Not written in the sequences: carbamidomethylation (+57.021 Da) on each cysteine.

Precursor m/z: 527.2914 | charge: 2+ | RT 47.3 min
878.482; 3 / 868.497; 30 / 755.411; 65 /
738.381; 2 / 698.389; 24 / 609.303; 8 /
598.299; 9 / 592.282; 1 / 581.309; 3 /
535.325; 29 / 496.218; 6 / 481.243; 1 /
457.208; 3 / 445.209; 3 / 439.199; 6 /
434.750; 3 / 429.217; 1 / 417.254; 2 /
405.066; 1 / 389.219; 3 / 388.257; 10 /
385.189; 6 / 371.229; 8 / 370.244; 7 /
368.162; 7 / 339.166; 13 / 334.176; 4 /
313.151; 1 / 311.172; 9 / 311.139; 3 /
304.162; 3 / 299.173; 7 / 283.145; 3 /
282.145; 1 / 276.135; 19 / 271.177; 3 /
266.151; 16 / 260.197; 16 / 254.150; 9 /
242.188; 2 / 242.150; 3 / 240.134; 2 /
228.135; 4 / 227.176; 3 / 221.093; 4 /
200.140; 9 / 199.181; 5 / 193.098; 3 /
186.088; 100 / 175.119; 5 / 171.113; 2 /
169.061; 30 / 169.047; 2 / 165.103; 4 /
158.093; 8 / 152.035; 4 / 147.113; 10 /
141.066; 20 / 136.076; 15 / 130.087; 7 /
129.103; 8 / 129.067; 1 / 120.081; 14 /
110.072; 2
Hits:
* ANLGYFQLK	0.99
Chemical formula: C50H76N12O13
Theoretical neutral mass: 1052.5655 Da
Matched intensity: 79%
Taxon: Homo sapiens
Ions assigned:
186.088: b2
755.411: y6
868.497: y7
169.061: b2-NH3
535.325: y4
698.389: y5
276.135: int(FQ)
260.197: y2
136.076: immonium Y
120.081: immonium F
339.166: b4-NH3
147.113: y1
388.257: y3
200.140: int(NL-CO)
129.103: y1-H2O
371.229: y3-NH3
158.093: a2
368.162: int(GYF)
370.244: y3-H2O
130.087: y1-NH3
299.173: b3
439.199: int(YFQ)
496.218: int(GYFQ)
228.135: int(NL)
221.093: int(GY)
334.176: int(LGY)
242.150: int(QL)
283.145: int(YF-CO)
271.177: a3
389.219: int(FQL)
193.098: int(GY-CO)
434.750: y7++
311.139: int(YF)
171.113: int(LG)
242.188: y2-H2O
738.381: y6-NH3
282.145: b3-NH3
481.243: int(LGYF)

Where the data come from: Species sampled: Homo sapiens. Fragmentation mode: HCD.